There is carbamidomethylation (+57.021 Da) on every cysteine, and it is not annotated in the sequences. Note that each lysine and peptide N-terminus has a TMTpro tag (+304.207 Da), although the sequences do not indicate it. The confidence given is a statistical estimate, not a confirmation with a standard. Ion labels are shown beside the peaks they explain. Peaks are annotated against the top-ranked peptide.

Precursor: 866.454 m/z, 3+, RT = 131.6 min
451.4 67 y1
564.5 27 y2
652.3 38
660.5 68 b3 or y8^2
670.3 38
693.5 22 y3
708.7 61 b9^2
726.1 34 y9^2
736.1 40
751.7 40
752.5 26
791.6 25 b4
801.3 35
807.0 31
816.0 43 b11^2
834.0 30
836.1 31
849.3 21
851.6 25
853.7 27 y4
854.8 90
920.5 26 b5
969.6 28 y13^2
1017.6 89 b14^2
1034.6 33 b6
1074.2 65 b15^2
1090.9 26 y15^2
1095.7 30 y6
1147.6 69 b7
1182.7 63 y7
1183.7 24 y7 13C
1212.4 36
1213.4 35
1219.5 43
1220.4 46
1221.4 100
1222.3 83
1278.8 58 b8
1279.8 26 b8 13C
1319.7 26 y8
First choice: LLEMENIMHSQNCEIK, 0.99
Modifications: only the fixed ones
Formula: C98[13C]14H187N25[15N]4O34S3
Explained intensity: 54%
Species: Homo sapiens
Measured neutral mass: 2596.340 Da
Order taken from the database: L2-E3

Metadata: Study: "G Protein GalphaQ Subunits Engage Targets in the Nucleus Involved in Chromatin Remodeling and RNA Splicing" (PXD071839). The material is from Homo sapiens. The enzyme used for digestion was trypsin. The peptide ions were fragmented by CID; the mass spectrometer was Orbitrap Fusion. MS2 resolution: low (0.5 m/z tolerance).